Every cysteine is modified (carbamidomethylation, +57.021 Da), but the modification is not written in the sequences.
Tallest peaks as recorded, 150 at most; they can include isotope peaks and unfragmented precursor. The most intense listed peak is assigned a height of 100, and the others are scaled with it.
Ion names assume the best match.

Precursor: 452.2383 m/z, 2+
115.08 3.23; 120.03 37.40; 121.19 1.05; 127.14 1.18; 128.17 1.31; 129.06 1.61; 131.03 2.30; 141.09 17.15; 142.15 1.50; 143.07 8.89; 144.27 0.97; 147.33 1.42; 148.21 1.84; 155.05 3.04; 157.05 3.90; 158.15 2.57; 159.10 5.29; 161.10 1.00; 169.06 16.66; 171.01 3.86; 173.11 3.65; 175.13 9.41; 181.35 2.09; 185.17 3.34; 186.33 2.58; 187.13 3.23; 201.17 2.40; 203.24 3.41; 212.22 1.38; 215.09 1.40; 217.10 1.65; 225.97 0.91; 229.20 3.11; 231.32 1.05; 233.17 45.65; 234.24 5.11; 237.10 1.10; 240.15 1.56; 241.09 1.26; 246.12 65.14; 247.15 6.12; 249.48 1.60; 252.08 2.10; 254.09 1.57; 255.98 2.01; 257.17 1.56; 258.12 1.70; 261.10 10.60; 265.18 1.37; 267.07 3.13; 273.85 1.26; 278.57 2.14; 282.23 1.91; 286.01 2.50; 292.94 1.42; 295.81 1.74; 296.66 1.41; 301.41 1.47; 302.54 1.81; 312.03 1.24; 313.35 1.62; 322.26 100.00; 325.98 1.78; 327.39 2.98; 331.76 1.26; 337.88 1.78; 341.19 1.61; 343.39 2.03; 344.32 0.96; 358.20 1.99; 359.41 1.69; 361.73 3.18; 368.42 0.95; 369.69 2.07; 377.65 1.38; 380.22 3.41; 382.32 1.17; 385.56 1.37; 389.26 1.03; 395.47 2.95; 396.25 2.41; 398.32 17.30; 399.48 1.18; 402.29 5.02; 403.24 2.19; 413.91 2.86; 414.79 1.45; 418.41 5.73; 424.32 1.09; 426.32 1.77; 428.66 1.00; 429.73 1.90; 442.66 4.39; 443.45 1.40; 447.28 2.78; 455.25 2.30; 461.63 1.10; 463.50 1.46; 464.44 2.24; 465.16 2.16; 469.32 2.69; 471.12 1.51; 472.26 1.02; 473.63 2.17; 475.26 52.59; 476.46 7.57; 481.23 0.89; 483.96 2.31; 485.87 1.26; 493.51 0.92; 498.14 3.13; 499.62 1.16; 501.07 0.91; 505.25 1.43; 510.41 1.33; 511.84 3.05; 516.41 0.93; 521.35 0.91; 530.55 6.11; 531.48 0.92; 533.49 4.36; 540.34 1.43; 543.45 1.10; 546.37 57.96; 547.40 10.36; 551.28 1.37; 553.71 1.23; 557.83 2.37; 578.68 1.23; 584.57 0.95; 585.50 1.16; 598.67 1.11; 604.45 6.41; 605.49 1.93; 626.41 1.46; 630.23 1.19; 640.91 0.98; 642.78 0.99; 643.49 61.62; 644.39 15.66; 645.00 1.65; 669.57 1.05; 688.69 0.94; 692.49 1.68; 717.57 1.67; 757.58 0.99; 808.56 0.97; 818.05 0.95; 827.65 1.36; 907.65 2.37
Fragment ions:
m/z 175.13: y1+ +R
m/z 246.12: y2+ +A
m/z 475.26: y5+ +GGD
m/z 546.37: y6+ +A
m/z 643.49: y7+ +P
m/z 322.26: y7++
m/z 261.10: b2+ +LF
m/z 233.17: a2+
m/z 120.03: immonium F
m/z 476.46: y5+ M+1
m/z 547.40: y6+ M+1
m/z 644.39: y7+ M+1
Proposed peptides:
1. LFPAGGDAR (confidence 0.99)
Mods: none
Theoretical neutral mass: 902.4610 Da
Mass error: +1.1 ppm
Cleavages seen: 5 of 8
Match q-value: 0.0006
Precursor neutral mass: 902.462 Da

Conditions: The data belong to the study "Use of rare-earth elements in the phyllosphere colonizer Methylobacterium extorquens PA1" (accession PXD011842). The sample analysed here came from Methylorubrum extorquens PA1. The digesting enzyme was trypsin. The spectra come from Orbitrap Fusion, and fragmentation was by HCD. Fragment tolerance: 0.5 m/z.